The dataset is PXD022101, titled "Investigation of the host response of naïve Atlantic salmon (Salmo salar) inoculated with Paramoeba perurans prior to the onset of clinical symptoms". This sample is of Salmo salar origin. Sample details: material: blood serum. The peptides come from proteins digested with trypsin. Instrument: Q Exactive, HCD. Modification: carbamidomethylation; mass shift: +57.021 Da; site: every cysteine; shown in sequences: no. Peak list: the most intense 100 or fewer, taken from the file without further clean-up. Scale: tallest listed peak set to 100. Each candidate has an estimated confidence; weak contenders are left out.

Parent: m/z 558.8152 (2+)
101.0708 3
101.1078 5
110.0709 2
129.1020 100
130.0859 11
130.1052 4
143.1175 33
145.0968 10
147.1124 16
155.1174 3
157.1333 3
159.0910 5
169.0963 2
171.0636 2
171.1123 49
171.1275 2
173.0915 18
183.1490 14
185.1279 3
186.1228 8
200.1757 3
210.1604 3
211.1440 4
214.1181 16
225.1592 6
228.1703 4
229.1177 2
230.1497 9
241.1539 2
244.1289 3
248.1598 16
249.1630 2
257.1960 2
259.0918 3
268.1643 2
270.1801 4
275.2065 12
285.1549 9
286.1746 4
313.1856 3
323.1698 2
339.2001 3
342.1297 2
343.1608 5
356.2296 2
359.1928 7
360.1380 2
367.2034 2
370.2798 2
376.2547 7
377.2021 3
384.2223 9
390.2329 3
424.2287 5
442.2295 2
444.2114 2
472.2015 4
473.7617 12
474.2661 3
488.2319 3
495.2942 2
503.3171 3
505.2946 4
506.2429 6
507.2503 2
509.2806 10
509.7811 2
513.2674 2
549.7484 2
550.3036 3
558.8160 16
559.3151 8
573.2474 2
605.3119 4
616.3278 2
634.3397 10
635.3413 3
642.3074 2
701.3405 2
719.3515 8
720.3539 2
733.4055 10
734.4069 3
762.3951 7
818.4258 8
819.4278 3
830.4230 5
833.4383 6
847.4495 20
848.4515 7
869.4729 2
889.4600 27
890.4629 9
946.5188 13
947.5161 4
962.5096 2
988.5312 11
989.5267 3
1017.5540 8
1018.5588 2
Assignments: no assignments
Candidate peptides: none found